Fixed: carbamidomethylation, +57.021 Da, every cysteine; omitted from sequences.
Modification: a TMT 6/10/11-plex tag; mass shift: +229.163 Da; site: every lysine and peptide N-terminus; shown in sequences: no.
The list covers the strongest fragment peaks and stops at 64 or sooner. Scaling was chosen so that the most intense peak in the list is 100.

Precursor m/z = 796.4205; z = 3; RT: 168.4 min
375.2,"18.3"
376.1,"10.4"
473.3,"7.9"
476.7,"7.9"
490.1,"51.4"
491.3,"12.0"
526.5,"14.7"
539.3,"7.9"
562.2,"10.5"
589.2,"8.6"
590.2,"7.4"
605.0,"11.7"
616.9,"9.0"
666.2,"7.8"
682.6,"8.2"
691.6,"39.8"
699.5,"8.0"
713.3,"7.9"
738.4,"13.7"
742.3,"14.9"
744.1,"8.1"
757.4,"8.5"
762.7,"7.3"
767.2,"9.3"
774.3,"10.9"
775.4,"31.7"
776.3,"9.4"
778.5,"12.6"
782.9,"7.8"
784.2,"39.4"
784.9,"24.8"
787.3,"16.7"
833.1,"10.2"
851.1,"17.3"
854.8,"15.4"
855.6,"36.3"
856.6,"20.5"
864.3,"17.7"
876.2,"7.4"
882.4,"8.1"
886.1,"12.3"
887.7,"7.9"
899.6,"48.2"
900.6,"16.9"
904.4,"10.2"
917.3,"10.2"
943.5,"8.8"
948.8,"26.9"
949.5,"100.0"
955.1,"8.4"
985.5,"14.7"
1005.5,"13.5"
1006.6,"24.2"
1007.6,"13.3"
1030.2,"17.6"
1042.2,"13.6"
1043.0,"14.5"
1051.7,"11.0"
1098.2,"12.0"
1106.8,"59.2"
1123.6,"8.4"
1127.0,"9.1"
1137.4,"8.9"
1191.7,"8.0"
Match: ILLQGTPVAQMTEDAVDAER isolated at M+1
Confidence: strong
Not ruled out: none
Modified residues: only the fixed ones
Matched intensity: 44%
Bonds covered: 11 of 19
Taxon: Homo sapiens
What each peak is:
y3 375.2
y4-NH3 473.3
y4 490.1
y4 M+1 491.3
y5 589.2
b10-H2O++ 616.9
b11-H2O++ 682.6
b11++ 691.6
b12++ 742.3
y7-H2O or y14-H2O++ 757.4
y7 775.4
y7 M+1 776.3
b6 855.6
b6 M+1 856.6
b14++ 864.3
b15++ 899.6
y8 904.4
y9 1005.5
b17++ 1006.6
b18++ 1042.2
b8 1051.7
b19++ 1106.8

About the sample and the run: The sample analysed here came from Homo sapiens. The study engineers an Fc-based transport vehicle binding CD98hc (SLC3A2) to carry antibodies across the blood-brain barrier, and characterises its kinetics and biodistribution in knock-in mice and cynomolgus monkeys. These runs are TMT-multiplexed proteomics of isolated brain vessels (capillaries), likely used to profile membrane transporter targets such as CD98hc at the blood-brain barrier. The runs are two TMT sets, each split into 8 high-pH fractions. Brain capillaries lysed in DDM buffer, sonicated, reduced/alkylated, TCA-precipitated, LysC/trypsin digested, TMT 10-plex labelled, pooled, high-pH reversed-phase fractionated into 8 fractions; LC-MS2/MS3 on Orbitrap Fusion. The digesting enzyme was trypsin. MS/MS on Orbitrap Fusion, fragmentation by CID. Fragments were measured at unit resolution, so match them within 0.5 m/z.